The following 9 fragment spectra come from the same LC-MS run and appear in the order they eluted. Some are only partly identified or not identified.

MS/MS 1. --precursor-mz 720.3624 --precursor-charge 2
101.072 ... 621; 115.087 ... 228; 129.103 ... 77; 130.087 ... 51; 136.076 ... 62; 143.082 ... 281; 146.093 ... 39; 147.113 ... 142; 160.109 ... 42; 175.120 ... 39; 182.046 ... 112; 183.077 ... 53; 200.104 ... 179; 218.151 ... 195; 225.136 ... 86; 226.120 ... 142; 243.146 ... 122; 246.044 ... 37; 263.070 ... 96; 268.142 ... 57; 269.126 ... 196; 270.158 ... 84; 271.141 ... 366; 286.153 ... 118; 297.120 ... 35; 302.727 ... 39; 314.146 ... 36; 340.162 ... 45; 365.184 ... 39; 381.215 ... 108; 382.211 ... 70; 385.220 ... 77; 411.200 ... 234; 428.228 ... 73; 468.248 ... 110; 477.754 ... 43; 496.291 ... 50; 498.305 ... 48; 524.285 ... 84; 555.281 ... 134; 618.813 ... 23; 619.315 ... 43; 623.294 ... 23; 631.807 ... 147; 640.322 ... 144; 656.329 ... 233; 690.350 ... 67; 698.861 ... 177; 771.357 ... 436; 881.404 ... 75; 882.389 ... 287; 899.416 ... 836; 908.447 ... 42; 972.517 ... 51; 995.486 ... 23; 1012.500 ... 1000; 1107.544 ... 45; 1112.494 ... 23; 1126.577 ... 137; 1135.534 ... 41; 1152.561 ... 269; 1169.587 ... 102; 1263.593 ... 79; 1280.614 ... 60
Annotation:
* 147.113 = y1
* 218.151 = y2
* 381.215 = y3
* 468.248 = y4
* 555.281 = y5
* 656.329 = y6
* 771.357 = y7
* 899.416 = y8
* 1012.500 = y9
* 1169.587 = y10
* 143.082 = b2
* 271.141 = b3
* 428.228 = b4
* 129.103 = y1-18
* 130.087 = y1-17
* 881.404 = y8-18
* 882.389 = y8-17
* 1152.561 = y10-17
* 1280.614 = y11-17
* 640.322 = y11-18^2+
* 411.200 = b4-17
* 524.285 = b5-17
* 115.087 = a2
* 243.146 = a3
* 200.104 = AQ internal
* 286.153 = QR(cit) internal
* 101.072 = imm. Q
* 136.076 = imm. Y
ID: AAQR(cit)LQDTSSYAK
Probability: 99%
Precursor mass error: +3.5 ppm
Cleavages seen: 11 of 12
From protein: Desmoplakin (DSP, P15924)
Order not shown by the fragments: none

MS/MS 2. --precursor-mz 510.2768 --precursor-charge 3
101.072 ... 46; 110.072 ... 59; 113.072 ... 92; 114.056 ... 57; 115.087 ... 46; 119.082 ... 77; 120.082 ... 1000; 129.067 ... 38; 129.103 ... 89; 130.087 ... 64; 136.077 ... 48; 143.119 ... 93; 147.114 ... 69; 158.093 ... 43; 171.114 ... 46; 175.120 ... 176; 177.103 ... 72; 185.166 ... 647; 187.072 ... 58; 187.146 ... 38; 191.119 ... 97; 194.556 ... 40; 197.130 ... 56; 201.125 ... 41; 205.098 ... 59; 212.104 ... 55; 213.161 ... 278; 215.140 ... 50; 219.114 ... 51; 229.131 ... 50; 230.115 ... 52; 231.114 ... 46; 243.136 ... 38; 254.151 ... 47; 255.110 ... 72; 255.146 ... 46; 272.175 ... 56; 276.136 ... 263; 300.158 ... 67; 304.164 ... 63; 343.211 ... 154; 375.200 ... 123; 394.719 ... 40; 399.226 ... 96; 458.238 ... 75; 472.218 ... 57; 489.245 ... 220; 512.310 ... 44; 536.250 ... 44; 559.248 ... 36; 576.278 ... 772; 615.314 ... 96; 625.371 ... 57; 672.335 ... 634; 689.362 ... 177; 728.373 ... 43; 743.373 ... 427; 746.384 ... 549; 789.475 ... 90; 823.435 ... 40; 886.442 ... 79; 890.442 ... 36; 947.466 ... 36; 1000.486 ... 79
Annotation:
* 175.120 = y1
* 304.164 = y2
* 375.200 = y3
* 489.245 = y4
* 576.278 = y5
* 689.362 = y6
* 746.384 = y7
* 213.161 = b2
* 399.226 = b4
* 512.310 = b5
* 158.093 = y1-17
* 472.218 = y4-17
* 559.248 = y5-17
* 672.335 = y6-17
* 728.373 = y7-18
* 886.442 = y8-17
* 1000.486 = y9-17
* 823.435 = b8-17
* 185.166 = a2
* 143.119 = GI-28 internal
* 171.114 = GI internal
* 187.072 = EG internal
* 201.125 = LS internal
* 215.140 = IE-28 internal
* 243.136 = IE internal
* 300.158 = IEG internal
ID: VIEGINR(cit)GLSNAER
Probability: 99%
Precursor mass error: +5.3 ppm
Cleavages seen: 10 of 13
From protein: Suprabasin (SBSN, Q6UWP8)
Order not shown by the fragments: V1-I2, E3-G4, N6-R7

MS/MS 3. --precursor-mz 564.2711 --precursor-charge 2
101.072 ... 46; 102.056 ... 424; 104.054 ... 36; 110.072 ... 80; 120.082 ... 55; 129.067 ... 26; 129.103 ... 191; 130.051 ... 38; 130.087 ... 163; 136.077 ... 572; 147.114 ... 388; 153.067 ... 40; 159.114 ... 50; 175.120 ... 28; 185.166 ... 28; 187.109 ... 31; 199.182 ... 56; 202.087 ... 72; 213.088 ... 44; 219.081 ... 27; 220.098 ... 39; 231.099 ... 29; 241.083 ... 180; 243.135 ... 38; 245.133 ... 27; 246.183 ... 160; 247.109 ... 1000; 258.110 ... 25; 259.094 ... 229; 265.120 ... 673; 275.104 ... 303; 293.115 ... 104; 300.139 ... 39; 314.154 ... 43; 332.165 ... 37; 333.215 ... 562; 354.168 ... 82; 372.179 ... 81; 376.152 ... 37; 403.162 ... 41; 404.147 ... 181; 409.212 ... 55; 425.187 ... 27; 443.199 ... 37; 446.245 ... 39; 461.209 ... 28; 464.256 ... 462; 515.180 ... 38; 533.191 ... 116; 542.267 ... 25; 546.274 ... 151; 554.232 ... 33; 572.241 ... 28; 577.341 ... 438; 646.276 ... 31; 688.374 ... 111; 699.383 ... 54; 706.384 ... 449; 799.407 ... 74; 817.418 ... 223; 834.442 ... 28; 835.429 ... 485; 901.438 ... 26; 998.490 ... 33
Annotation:
* 147.114 = y1
* 246.183 = y2
* 333.215 = y3
* 464.256 = y4
* 577.341 = y5
* 706.384 = y6
* 835.429 = y7
* 998.490 = y8
* 293.115 = b2
* 129.103 = y1-18
* 130.087 = y1-17
* 446.245 = y4-18
* 688.374 = y6-18
* 817.418 = y7-18
* 409.212 = y7-18^2+
* 275.104 = b2-18
* 404.147 = b3-18
* 533.191 = b4-18
* 646.276 = b5-18
* 102.056 = a1
* 265.120 = a2
* 159.114 = SV-28 internal
* 187.109 = SV internal
* 219.081 = MS internal
* 231.099 = Q(deam)E-28 internal
* 241.083 = Q(deam)E-18 internal
* 243.135 = EL internal
* 245.133 = LM internal
* 259.094 = Q(deam)E internal
* 314.154 = LMS-18 internal
* 332.165 = LMS internal
* 354.168 = Q(deam)EL-18 internal
* 372.179 = Q(deam)EL internal
* 461.209 = ELMS internal
* 104.054 = imm. M
* 136.077 = imm. Y
ID: EYQ(deam)ELMSVK
Probability: 99%
Precursor mass error: +5.3 ppm
Cleavages seen: 8 of 8
Order not shown by the fragments: none

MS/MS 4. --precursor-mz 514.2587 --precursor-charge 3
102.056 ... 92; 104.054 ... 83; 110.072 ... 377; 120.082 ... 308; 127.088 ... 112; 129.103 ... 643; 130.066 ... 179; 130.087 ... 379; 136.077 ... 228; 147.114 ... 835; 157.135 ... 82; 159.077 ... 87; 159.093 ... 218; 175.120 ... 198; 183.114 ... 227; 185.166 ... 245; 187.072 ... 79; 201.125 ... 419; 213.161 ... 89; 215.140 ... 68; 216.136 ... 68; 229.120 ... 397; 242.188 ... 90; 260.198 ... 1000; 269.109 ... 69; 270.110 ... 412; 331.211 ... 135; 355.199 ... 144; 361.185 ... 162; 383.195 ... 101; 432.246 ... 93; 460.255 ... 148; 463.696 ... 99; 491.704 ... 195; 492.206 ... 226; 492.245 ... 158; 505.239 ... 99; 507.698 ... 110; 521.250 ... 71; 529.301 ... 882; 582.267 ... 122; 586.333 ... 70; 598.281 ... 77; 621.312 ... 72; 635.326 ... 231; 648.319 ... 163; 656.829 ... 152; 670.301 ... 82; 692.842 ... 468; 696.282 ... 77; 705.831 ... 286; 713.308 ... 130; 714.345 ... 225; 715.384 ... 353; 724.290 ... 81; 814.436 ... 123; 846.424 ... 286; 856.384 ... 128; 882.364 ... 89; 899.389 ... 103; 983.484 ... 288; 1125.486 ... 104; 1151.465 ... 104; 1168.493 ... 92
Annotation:
* 147.114 = y1
* 260.198 = y2
* 432.246 = y4
* 529.301 = y5
* 715.384 = y6
* 846.424 = y7
* 983.484 = y8
* 492.245 = y8^2+
* 635.326 = y11^2+
* 692.842 = y12^2+
* 130.087 = y1-17
* 242.188 = y2-18
* 129.103 = a1
* 159.077 = AS internal
* 187.072 = DA internal
* 201.125 = DI-28 internal
* 216.136 = SK internal
* 229.120 = DI internal
* 269.109 = HM internal
* 270.110 = PGD internal
* 383.195 = PGDI internal
* 104.054 = imm. M
* 110.072 = imm. H
* 159.093 = imm. W
ID: (carb)-IDASKHMWPGDIK
Probability: 35%
Other possibilities: (carb)-LDASKHMWPGDIK (prob. 35%); IDASK(carb)HMWPGDIK (prob. 25%)

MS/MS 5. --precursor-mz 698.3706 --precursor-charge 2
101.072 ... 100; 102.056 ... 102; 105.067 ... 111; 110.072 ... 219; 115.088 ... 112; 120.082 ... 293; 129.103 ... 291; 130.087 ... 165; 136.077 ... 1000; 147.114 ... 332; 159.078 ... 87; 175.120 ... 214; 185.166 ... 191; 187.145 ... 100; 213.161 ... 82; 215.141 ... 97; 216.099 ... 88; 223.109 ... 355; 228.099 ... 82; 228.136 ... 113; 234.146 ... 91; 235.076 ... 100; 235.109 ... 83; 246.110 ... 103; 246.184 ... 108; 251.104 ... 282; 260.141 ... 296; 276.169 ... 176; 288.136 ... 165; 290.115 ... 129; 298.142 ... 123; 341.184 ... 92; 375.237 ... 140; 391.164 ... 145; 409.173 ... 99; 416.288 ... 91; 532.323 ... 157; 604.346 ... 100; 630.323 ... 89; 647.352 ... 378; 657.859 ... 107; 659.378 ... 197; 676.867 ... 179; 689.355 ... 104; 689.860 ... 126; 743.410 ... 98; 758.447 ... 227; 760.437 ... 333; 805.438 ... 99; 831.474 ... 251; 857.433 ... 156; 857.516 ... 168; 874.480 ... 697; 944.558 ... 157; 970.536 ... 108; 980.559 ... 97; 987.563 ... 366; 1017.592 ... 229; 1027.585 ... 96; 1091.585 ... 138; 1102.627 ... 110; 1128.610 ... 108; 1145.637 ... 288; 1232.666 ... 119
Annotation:
* 175.120 = y1
* 276.169 = y2
* 375.237 = y3
* 532.323 = y4
* 647.352 = y5
* 760.437 = y6
* 874.480 = y7
* 987.563 = y8
* 1145.637 = y10
* 1232.666 = y11
* 251.104 = b2
* 409.173 = b4
* 630.323 = y5-17
* 743.410 = y6-17
* 970.536 = y8-17
* 1128.610 = y10-17
* 290.115 = b3-18
* 391.164 = b4-18
* 223.109 = a2
* 689.860 = parent-17^2+
* 159.078 = GT internal
* 187.145 = TL-28 internal
* 215.141 = TL internal
* 228.099 = SGT-18 internal
* 228.136 = LN internal
* 246.110 = SGT internal
* 136.077 = imm. Y
ID: YSGTLNLDR(cit)VTR
Probability: 99%
Precursor mass error: +8.1 ppm
Cleavages seen: 10 of 11
From protein: Fatty acid synthase (FASN, P49327)
Order not shown by the fragments: G3-T4

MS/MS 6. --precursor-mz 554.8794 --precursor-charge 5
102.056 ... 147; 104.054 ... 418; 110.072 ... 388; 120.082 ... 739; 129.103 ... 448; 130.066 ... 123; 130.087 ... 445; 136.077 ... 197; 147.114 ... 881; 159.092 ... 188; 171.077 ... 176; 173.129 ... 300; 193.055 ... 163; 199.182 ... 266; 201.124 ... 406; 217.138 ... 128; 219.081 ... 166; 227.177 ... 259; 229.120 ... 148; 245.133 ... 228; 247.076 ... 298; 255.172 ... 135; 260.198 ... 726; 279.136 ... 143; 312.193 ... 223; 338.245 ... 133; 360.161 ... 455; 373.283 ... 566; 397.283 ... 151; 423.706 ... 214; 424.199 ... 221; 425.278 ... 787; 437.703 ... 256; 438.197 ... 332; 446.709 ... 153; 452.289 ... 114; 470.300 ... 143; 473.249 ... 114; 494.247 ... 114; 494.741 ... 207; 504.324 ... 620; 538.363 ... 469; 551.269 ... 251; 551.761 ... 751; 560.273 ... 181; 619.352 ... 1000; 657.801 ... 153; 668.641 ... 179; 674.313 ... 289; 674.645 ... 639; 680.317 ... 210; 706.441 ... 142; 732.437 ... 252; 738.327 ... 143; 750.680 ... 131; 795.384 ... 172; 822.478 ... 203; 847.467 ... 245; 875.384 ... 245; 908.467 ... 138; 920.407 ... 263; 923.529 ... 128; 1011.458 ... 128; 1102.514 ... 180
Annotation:
* 147.114 = y1
* 260.198 = y2
* 373.283 = y3
* 504.324 = y4
* 619.352 = y5
* 732.437 = y6
* 847.467 = y7
* 446.709 = b7^2+
* 560.273 = b9^2+
* 680.317 = b17^3+
* 129.103 = y1-18
* 130.087 = y1-17
* 738.327 = b6-17
* 875.384 = b7-17
* 437.703 = b7-18^2+
* 438.197 = b7-17^2+
* 494.247 = b8-18^2+
* 494.741 = b8-17^2+
* 1102.514 = b9-17
* 551.761 = b9-17^2+
* 657.801 = b11-17^2+
* 795.384 = b13-17^2+
* 1011.458 = b17-17^2+
* 199.182 = LI-28 internal
* 201.124 = DL-28 internal
* 217.138 = ML-28 internal
* 219.081 = DM-28 internal
* 227.177 = LI internal
* 229.120 = DL internal
* 245.133 = ML internal
* 247.076 = DM internal
* 360.161 = LDM internal
* 473.249 = LDML internal
* 102.056 = imm. E
* 104.054 = imm. M
* 110.072 = imm. H
* 120.082 = imm. F
ID: QFDHLNHLNPDKFESTDLDMLIK
Probability: 90%
Precursor mass error: +6.3 ppm
Cleavages seen: 9 of 22
From protein: Nucleobindin-2 (NUCB2, P80303)
Order not shown by the fragments: Q1-H7, L8-N9, P10-T16

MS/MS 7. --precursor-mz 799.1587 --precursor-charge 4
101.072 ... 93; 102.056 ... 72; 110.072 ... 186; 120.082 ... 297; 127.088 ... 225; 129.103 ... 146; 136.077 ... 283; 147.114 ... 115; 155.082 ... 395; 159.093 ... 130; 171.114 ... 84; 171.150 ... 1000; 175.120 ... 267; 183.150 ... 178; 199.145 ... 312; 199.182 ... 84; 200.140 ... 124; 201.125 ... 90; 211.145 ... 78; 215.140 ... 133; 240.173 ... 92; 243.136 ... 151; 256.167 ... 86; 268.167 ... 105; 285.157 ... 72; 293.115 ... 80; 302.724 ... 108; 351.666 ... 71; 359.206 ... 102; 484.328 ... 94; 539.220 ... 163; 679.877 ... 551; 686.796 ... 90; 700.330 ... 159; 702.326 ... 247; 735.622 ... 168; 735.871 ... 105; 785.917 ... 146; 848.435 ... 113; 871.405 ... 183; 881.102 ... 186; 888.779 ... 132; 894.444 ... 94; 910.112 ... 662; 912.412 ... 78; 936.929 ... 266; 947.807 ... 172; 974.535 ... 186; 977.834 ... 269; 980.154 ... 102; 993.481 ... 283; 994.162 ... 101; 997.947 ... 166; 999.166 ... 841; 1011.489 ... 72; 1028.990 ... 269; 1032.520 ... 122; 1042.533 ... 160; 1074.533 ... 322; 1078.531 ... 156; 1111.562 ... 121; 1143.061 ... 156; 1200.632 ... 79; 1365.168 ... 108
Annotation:
* 175.120 = y1
* 974.535 = y9
* 679.877 = y12^2+
* 785.917 = y14^2+
* 1074.533 = y19^2+
* 1143.061 = y20^2+
* 881.102 = y24^3+
* 910.112 = y25^3+
* 947.807 = y26^3+
* 980.154 = y27^3+
* 999.166 = y28^3+
* 199.145 = b2
* 256.167 = b3
* 1042.533 = y19-64^2+
* 171.150 = a2
* 127.088 = GP-28 internal
* 155.082 = GP internal
* 183.150 = PI-28 internal
* 201.125 = IS internal
* 211.145 = PI internal
* 215.140 = LE-28 internal
* 243.136 = LE internal
* 268.167 = GPI internal
* 102.056 = imm. E
* 110.072 = imm. H
ID: VVGPISGADLHGMLEM(ox)PDLRDGSNVIVTER
Probability: 50%
Other possibilities: VVGPISGADLHGM(ox)LEMPDLRDGSNVIVTER (prob. 40%)
The site of the modification is ambiguous.
From protein: Desmoglein-1 (DSG1, Q02413)

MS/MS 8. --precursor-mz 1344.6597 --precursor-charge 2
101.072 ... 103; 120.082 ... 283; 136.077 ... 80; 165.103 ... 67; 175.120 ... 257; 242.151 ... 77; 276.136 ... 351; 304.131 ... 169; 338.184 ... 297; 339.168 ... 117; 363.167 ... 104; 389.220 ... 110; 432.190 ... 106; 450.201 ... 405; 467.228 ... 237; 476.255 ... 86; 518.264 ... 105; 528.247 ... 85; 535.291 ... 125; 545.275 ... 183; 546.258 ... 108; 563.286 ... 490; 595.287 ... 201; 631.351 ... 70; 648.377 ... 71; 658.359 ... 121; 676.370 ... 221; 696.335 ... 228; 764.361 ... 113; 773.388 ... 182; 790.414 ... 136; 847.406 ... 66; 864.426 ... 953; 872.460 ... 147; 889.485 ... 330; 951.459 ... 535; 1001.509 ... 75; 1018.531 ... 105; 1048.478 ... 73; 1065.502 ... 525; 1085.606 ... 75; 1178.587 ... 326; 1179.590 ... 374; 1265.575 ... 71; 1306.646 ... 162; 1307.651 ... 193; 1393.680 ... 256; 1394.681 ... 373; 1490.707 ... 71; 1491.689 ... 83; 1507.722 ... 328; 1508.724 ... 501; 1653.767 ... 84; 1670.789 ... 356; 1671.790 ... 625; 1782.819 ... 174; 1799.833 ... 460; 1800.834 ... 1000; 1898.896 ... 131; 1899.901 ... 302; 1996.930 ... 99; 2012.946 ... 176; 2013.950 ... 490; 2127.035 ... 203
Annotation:
* 175.120 = y1
* 338.184 = y2
* 467.228 = y3
* 595.287 = y4
* 696.335 = y5
* 864.426 = y7
* 951.459 = y8
* 1065.502 = y9
* 1178.587 = y10
* 1306.646 = y11
* 1393.680 = y12
* 1507.722 = y13
* 1670.789 = y14
* 1799.833 = y15
* 1898.896 = y16
* 2012.946 = y17
* 450.201 = b4
* 563.286 = b5
* 676.370 = b6
* 790.414 = b7
* 889.485 = b8
* 1018.531 = b9
* 847.406 = y7-17
* 1048.478 = y9-17
* 1490.707 = y13-17
* 1653.767 = y14-17
* 1782.819 = y15-17
* 304.131 = b3-18
* 432.190 = b4-18
* 545.275 = b5-18
* 546.258 = b5-17
* 658.359 = b6-18
* 773.388 = b7-17
* 872.460 = b8-17
* 1001.509 = b9-17
* 535.291 = a5
* 648.377 = a6
* 242.151 = QL internal
* 276.136 = FQ internal
* 363.167 = SFQ internal
* 389.220 = FQL internal
* 476.255 = SFQL internal
* 101.072 = imm. Q
* 120.082 = imm. F
* 136.077 = imm. Y
* 1179.590 = y10 M+1
* 1307.651 = y11 M+1
* 1394.681 = y12 M+1
* 1508.724 = y13 M+1
* 1671.790 = y14 M+1
ID: SSFQLLNVEYNSQLNSPATQEYR
Probability: 99%
Precursor mass error: +8.2 ppm
Cleavages seen: 18 of 22
From protein: Transmembrane protease serine 11D (TMPRSS11D, O60235)
Order not shown by the fragments: S1-Q4, P17-A18

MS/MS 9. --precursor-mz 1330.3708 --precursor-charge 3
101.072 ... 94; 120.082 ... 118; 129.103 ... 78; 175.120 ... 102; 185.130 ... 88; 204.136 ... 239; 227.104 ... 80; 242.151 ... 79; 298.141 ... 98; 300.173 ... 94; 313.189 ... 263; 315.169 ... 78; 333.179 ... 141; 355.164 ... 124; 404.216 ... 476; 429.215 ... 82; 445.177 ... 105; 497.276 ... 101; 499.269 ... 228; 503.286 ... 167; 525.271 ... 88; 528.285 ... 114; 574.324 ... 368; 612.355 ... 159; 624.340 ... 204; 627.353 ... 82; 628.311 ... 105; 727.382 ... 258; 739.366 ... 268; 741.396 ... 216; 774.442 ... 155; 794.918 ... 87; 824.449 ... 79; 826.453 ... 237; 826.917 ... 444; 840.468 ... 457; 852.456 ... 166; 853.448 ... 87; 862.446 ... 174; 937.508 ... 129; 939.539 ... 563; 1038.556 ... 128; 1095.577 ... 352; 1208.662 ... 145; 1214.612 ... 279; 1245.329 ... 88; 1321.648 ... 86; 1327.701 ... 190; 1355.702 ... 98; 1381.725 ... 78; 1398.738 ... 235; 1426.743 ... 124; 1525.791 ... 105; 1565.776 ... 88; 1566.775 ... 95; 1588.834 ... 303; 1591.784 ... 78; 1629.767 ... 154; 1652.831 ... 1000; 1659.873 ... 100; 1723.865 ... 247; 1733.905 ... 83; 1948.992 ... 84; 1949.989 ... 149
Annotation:
* 204.136 = y2
* 333.179 = y3
* 404.216 = y4
* 503.286 = y5
* 574.324 = y6
* 774.442 = y8
* 937.508 = y9
* 1038.556 = y10
* 1095.577 = y11
* 1208.662 = y12
* 1355.702 = y13
* 1426.743 = y14
* 1652.831 = y16
* 826.917 = y16^2+
* 1723.865 = y17
* 862.446 = y17^2+
* 1525.791 = y29^2+
* 185.130 = b2
* 313.189 = b3
* 499.269 = b4
* 612.355 = b5
* 741.396 = b6
* 840.468 = b7
* 939.539 = b8
* 129.103 = y1-18
* 315.169 = y3-18
* 1588.834 = y16-64
* 794.918 = y16-64^2+
* 1659.873 = b15-18
* 227.104 = PE internal
* 242.151 = QL internal
* 298.141 = APE internal
* 300.173 = WL internal
* 355.164 = PEQ internal
* 429.215 = WLE internal
* 445.177 = PEAM(ox) internal
* 525.271 = PEQGI internal
* 528.285 = WLEV internal
* 624.340 = PEQGIV internal
* 101.072 = imm. Q
* 120.082 = imm. F
ID: IAQWLEVVPEQGIVDLSFQLAPEAM(ox)LGTYTVAVAEGK
Probability: 99%
Precursor mass error: +9.1 ppm
Cleavages seen: 21 of 36
From protein: Alpha-2-macroglobulin-like protein 1 (A2ML1, A8K2U0)
Order not shown by the fragments: I1-A2, P9-L20, P22-E23, T30-V31, G36-K37

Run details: This one is from Homo sapiens. Experimental condition: material: saliva; clinical group: healthy. Peptides were generated by digestion with trypsin. The method of fragmentation was HCD.